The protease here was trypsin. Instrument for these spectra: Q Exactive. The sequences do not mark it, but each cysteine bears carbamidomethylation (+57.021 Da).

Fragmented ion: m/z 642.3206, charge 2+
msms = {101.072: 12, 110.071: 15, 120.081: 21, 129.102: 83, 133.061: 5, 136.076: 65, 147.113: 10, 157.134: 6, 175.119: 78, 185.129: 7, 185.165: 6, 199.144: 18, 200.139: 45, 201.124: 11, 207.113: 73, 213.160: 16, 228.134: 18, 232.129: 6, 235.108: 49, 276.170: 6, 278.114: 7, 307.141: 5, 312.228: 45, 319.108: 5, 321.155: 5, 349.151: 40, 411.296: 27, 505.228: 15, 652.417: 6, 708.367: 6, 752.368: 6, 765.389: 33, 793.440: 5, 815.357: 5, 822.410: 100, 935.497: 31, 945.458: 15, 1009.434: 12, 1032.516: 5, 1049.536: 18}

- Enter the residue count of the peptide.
  Number of residues: 12.

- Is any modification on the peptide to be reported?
  Modifications to report: none.

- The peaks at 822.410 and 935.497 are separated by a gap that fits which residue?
  The separation is 113.087, consistent with leucine or isoleucine (L/I) at residue mass 113.084.

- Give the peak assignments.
  175.119 → y1 +R
708.367 → y6
765.389 → y7 +G
822.410 → y8 +G
935.497 → y9 +L
1049.536 → y10 +N
235.108 → b2 +AY
349.151 → b3 +N
1032.516 → y10-NH3
207.113 → a2
321.155 → a3
199.144 → int VV
200.139 → int NL-CO
228.134 → int NL
278.114 → int YN
136.076 → immonium Y

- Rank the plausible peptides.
  AYNLGGGYVVDR, probability 99%